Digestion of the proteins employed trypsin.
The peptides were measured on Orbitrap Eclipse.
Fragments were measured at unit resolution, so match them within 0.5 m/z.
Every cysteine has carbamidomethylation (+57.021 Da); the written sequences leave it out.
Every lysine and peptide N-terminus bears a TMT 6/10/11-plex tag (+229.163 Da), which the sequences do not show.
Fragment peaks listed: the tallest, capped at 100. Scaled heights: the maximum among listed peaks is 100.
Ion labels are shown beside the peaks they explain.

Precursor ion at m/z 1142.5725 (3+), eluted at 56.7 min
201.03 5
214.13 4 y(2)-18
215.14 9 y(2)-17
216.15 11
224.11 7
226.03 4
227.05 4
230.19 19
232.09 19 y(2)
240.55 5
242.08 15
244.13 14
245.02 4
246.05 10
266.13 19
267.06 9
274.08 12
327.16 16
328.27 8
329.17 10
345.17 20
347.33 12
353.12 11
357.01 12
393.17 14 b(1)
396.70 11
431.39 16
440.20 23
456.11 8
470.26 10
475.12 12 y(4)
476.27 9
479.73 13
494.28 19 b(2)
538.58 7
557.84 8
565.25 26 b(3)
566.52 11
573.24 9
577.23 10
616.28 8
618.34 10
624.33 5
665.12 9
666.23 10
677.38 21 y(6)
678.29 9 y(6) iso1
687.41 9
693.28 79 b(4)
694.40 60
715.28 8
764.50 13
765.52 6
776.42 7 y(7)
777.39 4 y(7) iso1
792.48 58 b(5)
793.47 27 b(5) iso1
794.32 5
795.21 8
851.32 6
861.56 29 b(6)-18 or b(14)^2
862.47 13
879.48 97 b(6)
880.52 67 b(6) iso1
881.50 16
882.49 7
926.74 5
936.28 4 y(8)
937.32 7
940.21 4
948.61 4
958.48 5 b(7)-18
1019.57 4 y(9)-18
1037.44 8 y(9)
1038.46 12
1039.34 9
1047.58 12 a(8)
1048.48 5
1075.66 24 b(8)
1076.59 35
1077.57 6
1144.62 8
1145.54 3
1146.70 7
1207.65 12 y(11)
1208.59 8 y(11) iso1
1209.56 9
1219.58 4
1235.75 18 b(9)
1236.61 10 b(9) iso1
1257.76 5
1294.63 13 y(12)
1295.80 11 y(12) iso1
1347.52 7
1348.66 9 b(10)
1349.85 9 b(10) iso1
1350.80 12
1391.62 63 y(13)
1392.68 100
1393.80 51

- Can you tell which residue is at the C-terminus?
  R, that is, arginine.

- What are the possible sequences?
  YTAQVSPVCLASTNEALPSGLTCVTTGWGR
ID confidence: firm, 99%

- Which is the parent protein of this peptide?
  Chymopasin (Ctrl, Q9ER05), residues 133 to 162.